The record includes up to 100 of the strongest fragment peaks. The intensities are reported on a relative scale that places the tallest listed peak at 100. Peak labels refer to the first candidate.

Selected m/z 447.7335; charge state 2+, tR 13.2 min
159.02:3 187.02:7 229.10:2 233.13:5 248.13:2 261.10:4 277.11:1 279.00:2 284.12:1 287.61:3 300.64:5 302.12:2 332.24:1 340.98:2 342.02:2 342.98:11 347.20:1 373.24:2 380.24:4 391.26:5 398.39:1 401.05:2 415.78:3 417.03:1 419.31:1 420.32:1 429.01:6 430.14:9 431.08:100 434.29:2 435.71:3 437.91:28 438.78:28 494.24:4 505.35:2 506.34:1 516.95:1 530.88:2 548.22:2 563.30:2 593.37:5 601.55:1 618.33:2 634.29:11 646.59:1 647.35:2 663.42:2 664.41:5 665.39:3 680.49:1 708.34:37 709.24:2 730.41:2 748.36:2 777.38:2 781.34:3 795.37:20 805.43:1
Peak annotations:
m/z 159.02: a_2
m/z 187.02: b_2
m/z 494.24: y_4
m/z 593.37: y_5
m/z 708.34: y_6
m/z 709.24: y_6+i
m/z 795.37: y_7
Top candidate: VSDVM[Oxidation]VTK (confidence 0.99)
PTMs: oxidation on M5; Precursor error: -0.4 ppm; Bond coverage: 4 of 7; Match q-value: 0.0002

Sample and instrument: Experimental condition: run type: fraction series; organism: Methanosaeta and Candidatus Velamenicoccus archaeovorus (enrichment culture); material: cells; medium: methanogenic medium with limonene as carbon source; extract: 10 000 S pellet (10kS cells); fraction: gel slice 01. Digestion was done with trypsin. The peptide ions were fragmented by CID; the mass spectrometer was LTQ Orbitrap Velos. Fragment masses are of low resolution, good to about 0.5 m/z.